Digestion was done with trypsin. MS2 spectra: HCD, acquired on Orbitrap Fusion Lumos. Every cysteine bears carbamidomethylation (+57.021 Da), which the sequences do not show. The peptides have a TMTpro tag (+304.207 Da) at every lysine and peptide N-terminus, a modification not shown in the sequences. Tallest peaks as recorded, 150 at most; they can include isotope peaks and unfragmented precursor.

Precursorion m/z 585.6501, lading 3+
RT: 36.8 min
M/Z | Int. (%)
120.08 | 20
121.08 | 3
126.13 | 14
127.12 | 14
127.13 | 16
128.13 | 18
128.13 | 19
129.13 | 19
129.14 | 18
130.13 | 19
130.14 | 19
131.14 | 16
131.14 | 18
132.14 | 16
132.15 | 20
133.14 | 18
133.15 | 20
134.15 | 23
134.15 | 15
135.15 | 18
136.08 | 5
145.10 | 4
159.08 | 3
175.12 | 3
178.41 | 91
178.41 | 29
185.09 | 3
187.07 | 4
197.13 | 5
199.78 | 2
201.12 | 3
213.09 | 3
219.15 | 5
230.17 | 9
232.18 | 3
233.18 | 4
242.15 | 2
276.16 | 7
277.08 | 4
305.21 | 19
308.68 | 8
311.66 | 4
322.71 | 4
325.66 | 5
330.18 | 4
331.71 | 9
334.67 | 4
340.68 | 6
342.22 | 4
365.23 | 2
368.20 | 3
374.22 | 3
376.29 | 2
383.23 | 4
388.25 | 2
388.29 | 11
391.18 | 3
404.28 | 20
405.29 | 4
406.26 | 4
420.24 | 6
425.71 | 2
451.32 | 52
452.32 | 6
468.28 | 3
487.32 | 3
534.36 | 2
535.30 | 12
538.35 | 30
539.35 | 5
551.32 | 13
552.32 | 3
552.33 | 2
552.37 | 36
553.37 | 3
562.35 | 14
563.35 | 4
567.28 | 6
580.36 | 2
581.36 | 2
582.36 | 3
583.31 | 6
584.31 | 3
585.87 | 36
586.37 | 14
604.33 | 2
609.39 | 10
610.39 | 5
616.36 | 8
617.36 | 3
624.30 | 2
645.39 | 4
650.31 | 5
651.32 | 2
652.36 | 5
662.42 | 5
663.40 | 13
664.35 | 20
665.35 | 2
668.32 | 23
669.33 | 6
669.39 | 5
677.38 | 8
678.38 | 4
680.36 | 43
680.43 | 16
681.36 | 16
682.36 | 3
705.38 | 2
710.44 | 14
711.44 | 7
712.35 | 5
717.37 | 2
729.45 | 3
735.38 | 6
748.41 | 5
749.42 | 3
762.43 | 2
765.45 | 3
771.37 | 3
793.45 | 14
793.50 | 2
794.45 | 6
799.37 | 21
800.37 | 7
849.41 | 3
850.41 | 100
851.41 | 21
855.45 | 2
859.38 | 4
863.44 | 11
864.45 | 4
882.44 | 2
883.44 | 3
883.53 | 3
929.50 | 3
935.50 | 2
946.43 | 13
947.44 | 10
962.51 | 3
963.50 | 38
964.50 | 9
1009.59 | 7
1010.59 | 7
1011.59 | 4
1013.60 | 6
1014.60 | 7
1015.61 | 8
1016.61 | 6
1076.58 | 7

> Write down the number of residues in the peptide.
10 residues in total.

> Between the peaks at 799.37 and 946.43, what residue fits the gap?
Observed 147.06, residue mass 147.07, matched to phenylalanine (F).

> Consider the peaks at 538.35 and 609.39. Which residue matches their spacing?
The two peaks differ by 71.04; this matches alanine (A), residue mass 71.04.

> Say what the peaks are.
120.08,Imm-F
121.08,Imm-F iso1
126.13,reporter ion
127.12,reporter ion
127.13,reporter ion
128.13,reporter ion
128.13,reporter ion
129.13,reporter ion
129.14,reporter ion
130.13,reporter ion
130.14,reporter ion
131.14,reporter ion
131.14,reporter ion
132.14,reporter ion
132.15,reporter ion
133.14,reporter ion
133.15,reporter ion
134.15,reporter ion
134.15,reporter ion
135.15,reporter ion
305.21,intact tag
420.24,b1
451.32,y1
452.32,y1 iso1
535.30,y7-H2O 2+
538.35,y2
539.35,y2 iso1
567.28,b2
604.33,b3-CH4SO
609.39,y3
610.39,y3 iso1
650.31,b3-H2O
651.32,b3-H2O iso1
668.32,b3
669.33,b3 iso1
710.44,y4
711.44,y4 iso1
771.37,a4
799.37,b4
800.37,b4 iso1
882.44,b5-CH4SO
883.44,b5-CH4SO iso1
946.43,b5
947.44,b5 iso1

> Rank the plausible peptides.
1. DM(ox)TMFVTASK (firm, 99%)
Likely also present: TEEADLLQTK (3+), giving y2 552.37, b3 664.35, y3 680.43, b4 735.38, b5 850.41, b6 963.50, b7 1076.58